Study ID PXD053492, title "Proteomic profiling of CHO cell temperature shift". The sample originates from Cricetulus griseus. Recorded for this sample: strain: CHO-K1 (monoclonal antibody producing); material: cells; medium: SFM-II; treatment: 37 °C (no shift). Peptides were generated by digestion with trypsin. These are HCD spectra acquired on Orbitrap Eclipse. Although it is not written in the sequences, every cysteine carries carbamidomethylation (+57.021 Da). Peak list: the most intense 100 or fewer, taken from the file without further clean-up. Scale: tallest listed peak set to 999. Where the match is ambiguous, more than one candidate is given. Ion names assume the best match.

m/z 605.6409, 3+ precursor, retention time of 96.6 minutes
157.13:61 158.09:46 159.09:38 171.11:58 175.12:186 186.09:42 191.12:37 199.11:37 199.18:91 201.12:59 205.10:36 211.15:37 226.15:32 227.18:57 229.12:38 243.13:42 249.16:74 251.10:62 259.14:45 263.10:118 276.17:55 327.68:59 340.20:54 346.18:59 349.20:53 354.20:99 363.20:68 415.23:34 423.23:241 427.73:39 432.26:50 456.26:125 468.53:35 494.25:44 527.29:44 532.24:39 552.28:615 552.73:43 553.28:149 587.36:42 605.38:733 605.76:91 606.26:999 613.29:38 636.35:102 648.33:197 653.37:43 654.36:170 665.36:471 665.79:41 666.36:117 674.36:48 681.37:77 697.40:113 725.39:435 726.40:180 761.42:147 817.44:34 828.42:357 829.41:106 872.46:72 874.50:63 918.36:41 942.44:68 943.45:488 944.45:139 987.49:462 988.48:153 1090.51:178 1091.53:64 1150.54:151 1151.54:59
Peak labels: y1 at 175.12, y2 at 276.17, y3 at 423.23, y4 at 552.28, y5 at 665.36, y6 at 828.42, y7 at 943.45, y8 at 1090.51, b4 at 456.26, b6 at 654.36, b6^2 at 327.68, b7 at 725.39, b7^2 at 363.20, b8 at 872.46, b9 at 987.49, b9^2 at 494.25, b10 at 1150.54, y1-NH3 at 158.09, y2-NH3 at 259.14, y5-NH3 at 648.33, b6-H2O at 636.35, b7-H2O^2 at 354.20, b8-H2O^2 at 427.73, a7 at 697.40, internal PT-CO at 171.11, internal PT at 199.11, internal EL at 243.13, internal FD at 263.10, internal PTAFD at 532.24, y4 iso1 at 553.28, y5 iso1 at 666.36, b7 iso1 at 726.40, y7 iso1 at 944.45, b10 iso1 at 1151.54
Top candidate: GRELPTAFDYIEFTR, probability 0.99
Elemental formula: C83H123N21O25
Monoisotopic mass: 1813.8999 Da
Explained intensity: 60%
Bonds covered: 10 of 14